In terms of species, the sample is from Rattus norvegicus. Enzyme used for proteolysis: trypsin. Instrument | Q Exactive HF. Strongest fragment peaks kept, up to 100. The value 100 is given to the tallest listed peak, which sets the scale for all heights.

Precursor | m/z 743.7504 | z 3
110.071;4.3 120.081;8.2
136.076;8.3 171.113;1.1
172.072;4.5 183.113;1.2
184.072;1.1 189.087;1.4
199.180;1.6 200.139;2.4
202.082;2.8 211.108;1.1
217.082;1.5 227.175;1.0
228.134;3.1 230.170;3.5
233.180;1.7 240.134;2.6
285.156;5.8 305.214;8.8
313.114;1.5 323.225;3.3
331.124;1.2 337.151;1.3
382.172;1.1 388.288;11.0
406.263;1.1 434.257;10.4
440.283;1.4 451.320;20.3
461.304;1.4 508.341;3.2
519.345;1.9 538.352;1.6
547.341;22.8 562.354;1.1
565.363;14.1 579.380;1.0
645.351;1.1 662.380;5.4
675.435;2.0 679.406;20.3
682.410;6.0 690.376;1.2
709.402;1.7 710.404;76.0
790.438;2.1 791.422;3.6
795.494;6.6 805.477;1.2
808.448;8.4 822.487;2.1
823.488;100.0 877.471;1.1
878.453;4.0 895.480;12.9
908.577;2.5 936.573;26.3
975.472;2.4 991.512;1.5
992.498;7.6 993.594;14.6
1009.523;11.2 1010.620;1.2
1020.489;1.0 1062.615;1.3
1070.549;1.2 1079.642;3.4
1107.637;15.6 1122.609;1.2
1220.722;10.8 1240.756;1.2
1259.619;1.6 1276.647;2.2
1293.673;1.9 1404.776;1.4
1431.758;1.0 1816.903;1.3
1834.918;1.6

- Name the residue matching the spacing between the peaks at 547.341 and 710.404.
  Peak-to-peak difference 163.063; matches tyrosine (Y), residue mass 163.063.

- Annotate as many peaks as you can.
  451.320: y1+ +K(tmtpro)
565.363: y2+ +N
679.406: y3+ +N
808.448: y4+ +E
895.480: y5+ +S
1009.523: y6+ +N
1122.609: y7+ +L
1293.673: y9+ +GN
434.257: b1+ +(tmtpro)-E
547.341: b2+ +L
710.404: b3+ +Y
823.488: b4+ +L
936.573: b5+ +I
993.594: b6+ +G
1107.637: b7+ +N
1220.722: b8+ +L
662.380: y3-NH3+
790.438: y4-H2O+
791.422: y4-NH3+
877.471: y5-H2O+
878.453: y5-NH3+
991.512: y6-H2O+
992.498: y6-NH3+
1276.647: y9-NH3+
805.477: b4-H2O+
1404.776: b10-NH3+
406.263: a1+
519.345: a2+
682.410: a3+
795.494: a4+
908.577: a5+
1079.642: a7+
171.113: int IG
172.072: int GN
184.072: int NS-H2O
189.087: int SE-CO
199.180: int LI-CO
200.139: int NL-CO
202.082: int NS
217.082: int SE
227.175: int LI
228.134: int NL
285.156: int IGN
313.114: int NSE-H2O
331.124: int NSE
136.076: immonium Y
305.214: intact tag

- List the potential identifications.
  1. (tmtpro)-ELYLIGNLNSENNK(tmtpro) (99%)

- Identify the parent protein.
  Volume-regulated anion channel subunit LRRC8D (Lrrc8d, Q5U308), residues 564 to 577.

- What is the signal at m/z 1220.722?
  m/z 1220.722: b8+, the first 8 residues (ELYLIGNL), charge 1+.

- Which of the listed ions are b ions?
  b1, b2, b3, b4, b5, b6, b7 and b8.

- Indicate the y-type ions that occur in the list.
  y1, y2, y3, y4, y5, y6, y7 and y9.